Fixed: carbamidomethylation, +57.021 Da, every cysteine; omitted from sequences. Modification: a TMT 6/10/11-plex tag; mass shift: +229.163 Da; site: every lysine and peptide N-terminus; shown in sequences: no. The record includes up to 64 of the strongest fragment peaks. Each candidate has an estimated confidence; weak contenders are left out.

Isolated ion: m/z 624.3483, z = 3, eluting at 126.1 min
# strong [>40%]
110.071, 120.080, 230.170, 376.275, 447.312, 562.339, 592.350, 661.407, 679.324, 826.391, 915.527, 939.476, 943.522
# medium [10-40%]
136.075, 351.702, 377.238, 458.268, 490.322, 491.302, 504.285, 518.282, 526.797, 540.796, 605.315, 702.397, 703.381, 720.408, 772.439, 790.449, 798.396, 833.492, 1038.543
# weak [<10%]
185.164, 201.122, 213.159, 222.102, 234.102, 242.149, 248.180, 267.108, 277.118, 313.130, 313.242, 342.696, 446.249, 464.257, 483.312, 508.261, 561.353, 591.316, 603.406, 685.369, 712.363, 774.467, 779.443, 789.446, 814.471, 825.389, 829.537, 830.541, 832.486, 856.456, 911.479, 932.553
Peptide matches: {"YDNGFIVIQTDK": "99%"}
Molecular formula: C80[13C]8H137N17[15N]2O25
Precursor error: -0.6 ppm
Matched intensity: 53%
Bond coverage: 9 of 11
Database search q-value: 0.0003
Protein match: Anaphylatoxin-like domain-containing protein (A0ABI7X0R5)
Position in protein: 157-168
Taxon: Felis catus
Measured neutral mass: 1870.023 Da
Ions assigned: 826.391 [b(5)]; 376.275 [y(1)]; 915.527 [y(6)-17]; 939.476 [b(6)]; 230.170 [cleaved tag]; 679.324 [b(4)]; 592.350 [y(3)]; 120.080 [immonium F]; 1038.543 [b(7)]; 720.408 [y(4)]; 491.302 [y(2)]; 833.492 [y(5)]; 798.396 [a(5)]; 458.268 [y(6)-17^2]; 136.075 [immonium Y]; 702.397 [y(4)-18]; 351.702 [y(4)-18^2]; 703.381 [y(4)-17]; 242.149 [internal-IQ]; 911.479 [a(6)]; 185.164 [internal-IV-28]; 508.261 [b(2)]; 932.553 [y(6)]; 213.159 [internal-IV]

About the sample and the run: The sample analysed here came from Felis catus. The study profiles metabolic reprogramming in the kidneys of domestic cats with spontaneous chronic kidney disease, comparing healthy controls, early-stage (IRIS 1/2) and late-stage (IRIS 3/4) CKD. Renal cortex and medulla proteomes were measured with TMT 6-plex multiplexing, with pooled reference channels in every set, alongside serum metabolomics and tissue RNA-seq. Conditions of this sample: material: kidney cortex. Protease: trypsin. Instrument: Orbitrap Fusion Lumos.